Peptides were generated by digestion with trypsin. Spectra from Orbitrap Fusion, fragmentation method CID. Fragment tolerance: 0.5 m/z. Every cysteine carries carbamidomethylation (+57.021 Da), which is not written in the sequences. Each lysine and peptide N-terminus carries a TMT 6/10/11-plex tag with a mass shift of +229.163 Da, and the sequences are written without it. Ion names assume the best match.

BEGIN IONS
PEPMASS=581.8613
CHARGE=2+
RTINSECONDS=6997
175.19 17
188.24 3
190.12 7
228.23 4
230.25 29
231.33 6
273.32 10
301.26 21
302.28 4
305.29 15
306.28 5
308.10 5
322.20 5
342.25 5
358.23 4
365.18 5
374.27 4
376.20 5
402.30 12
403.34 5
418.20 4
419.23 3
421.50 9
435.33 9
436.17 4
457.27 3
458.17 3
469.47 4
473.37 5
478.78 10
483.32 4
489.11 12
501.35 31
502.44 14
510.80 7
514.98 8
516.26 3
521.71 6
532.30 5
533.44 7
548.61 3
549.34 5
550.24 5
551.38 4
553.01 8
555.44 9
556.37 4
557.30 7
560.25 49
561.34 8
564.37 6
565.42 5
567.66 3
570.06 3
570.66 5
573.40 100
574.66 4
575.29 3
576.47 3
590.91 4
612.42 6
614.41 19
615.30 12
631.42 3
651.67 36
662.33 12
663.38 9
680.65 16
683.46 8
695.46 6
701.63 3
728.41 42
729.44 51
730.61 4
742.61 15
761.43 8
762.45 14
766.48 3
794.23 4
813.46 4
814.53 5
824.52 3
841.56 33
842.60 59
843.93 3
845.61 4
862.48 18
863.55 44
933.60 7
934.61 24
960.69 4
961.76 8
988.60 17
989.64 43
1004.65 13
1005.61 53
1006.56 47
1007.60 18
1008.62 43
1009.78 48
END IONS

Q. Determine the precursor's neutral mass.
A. Evaluating 2 × (m/z − 1.00728) gives 1161.708 Da.

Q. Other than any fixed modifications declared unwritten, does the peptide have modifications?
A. The answer is no.

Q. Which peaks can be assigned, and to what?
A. 175.19 (y1 +R) | 322.20 (y2 +F) | 435.33 (y3 +L) | 549.34 (y4 +N) | 662.33 (y5 +L) | 761.43 (y6 +V) | 862.48 (y7 +T) | 301.26 (b1 +A) | 402.30 (b2 +T) | 501.35 (b3 +V) | 614.41 (b4 +L) | 728.41 (b5 +N) | 841.56 (b6 +L) | 988.60 (b7 +F) | 532.30 (y4-NH3) | 483.32 (b3-H2O) | 824.52 (b6-NH3) | 273.32 (a1) | 374.27 (a2) | 473.37 (a3) | 403.34 (b2+i) | 436.17 (y3+i) | 502.44 (b3+i)

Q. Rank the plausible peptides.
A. {"ATVLNLFR": 0.99}

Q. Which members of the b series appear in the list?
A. b1, b2, b3, b4, b5, b6 and b7.

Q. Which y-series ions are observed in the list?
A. y1, y2, y3, y4, y5, y6 and y7.

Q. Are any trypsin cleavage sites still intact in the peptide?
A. There are none.